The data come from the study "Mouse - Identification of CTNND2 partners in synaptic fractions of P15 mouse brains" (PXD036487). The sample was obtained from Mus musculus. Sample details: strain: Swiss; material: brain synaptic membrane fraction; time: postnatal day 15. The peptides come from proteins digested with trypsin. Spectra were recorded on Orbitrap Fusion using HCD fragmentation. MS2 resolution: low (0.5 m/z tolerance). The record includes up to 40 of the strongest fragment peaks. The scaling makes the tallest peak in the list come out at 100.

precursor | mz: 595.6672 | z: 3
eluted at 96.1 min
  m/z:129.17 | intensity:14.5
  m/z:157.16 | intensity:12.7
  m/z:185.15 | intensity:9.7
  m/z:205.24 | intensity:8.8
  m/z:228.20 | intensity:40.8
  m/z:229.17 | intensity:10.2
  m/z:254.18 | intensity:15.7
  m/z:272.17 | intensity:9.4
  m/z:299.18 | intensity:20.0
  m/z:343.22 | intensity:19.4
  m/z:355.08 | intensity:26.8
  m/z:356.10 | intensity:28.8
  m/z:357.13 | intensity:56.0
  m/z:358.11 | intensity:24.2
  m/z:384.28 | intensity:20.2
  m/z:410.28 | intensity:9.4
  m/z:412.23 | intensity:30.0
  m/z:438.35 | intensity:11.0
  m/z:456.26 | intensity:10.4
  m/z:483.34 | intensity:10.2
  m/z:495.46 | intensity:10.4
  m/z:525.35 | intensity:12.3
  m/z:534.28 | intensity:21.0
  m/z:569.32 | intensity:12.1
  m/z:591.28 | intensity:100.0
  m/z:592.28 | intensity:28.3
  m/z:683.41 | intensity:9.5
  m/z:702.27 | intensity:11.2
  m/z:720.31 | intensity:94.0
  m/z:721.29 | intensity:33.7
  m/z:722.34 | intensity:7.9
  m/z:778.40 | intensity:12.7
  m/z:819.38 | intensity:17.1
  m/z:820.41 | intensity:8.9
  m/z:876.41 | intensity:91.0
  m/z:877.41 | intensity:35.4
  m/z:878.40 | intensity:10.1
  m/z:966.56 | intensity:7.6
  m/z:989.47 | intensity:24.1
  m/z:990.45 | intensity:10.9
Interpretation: GGILAIASLIGVEGGNSTR
P(correct): 0.99
Other possibilities: none
Precursor error: +0.3 ppm | Bond coverage: 10 of 18 | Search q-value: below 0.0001 | Source protein: Serine/threonine-protein kinase mTOR (Mtor, Q9JLN9) | Order taken from the database: G1-I3, L4-A5, A7-S8, G15-R19
Assignments: 534.28 is y5, 591.28 is y6, 720.31 is y7, 819.38 is y8, 410.28 is y8(2+), 876.41 is y9, 989.47 is y10, 495.46 is y10(2+), 228.20 is b3, 412.23 is b5, 525.35 is b6, 683.41 is b8, 966.56 is b11, 157.16 is y1-18, 702.27 is y7-18, 384.28 is a5, 592.28 is y6 M+1, 721.29 is y7 M+1, 820.41 is y8 M+1, 877.41 is y9 M+1, 990.45 is y10 M+1